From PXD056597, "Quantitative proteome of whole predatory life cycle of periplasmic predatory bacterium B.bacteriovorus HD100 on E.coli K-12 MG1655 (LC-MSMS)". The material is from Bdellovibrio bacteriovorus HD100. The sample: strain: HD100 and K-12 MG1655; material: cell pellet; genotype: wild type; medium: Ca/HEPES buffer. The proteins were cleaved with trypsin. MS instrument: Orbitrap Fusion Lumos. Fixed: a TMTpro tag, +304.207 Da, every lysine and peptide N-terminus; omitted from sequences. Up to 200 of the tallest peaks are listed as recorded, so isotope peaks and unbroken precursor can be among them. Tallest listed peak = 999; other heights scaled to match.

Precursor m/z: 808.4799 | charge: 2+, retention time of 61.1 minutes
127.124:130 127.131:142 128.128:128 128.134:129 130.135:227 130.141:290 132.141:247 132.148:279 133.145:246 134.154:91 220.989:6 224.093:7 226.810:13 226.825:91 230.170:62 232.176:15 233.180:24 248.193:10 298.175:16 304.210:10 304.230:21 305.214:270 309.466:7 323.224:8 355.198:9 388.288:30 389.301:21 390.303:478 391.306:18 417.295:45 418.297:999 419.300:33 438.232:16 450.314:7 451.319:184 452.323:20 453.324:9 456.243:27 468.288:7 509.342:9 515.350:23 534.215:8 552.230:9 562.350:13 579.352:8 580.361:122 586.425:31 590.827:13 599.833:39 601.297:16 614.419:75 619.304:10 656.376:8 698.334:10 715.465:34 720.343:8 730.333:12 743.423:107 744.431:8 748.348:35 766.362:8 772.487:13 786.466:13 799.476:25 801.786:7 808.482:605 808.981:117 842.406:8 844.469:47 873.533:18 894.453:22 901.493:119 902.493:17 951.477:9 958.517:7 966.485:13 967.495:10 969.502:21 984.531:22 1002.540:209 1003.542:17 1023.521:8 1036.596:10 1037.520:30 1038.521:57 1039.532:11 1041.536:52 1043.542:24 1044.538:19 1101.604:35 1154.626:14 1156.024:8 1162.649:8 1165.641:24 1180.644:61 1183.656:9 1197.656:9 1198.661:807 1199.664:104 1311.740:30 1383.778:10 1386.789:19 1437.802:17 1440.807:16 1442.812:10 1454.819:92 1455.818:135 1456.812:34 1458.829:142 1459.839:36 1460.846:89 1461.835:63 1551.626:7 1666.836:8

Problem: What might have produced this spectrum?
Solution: IPVTGTYEK, probability 0.99

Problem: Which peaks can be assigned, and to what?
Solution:
127.124  reporter ion
127.131  reporter ion
128.128  reporter ion
128.134  reporter ion
130.135  reporter ion
130.141  reporter ion
132.141  reporter ion
132.148  reporter ion
133.145  reporter ion
134.154  reporter ion
298.175  internal PVT
305.214  intact tag
355.198  internal PVTG
390.303  a1
391.306  a1 isotope
418.297  b1
419.300  b1 isotope
451.319  y1
452.323  y1 isotope
453.324  y1 2nd isotope
456.243  internal PVTGT
515.350  b2
562.350  y2-H2O
580.361  y2
586.425  a3
590.827  y8-H2O 2+
599.833  y8 2+
614.419  b3
619.304  internal PVTGTY
715.465  b4
743.423  y3
744.431  y3 isotope
772.487  b5
799.476  p-H2O 2+
808.482  p 2+
808.981  p 2+ isotope
844.469  y4
873.533  b6
901.493  y5
902.493  y5 isotope
984.531  y6-H2O
1002.540  y6
1003.542  y6 isotope
1036.596  b7
1101.604  y7
1165.641  b8
1180.644  y8-H2O
1198.661  y8
1199.664  y8 isotope

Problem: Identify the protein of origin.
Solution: Uncharacterized protein (Bd2498, Q6MKA8), residues 149 to 157.

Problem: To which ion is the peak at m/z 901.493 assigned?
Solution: The annotation at m/z 901.493 is y5, which stands for the last 5 residues (GTYEK), charge 1+.

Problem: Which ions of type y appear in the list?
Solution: y1, y2, y3, y4, y5, y6, y7 and y8.

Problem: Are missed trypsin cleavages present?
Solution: Missed cleavages: none.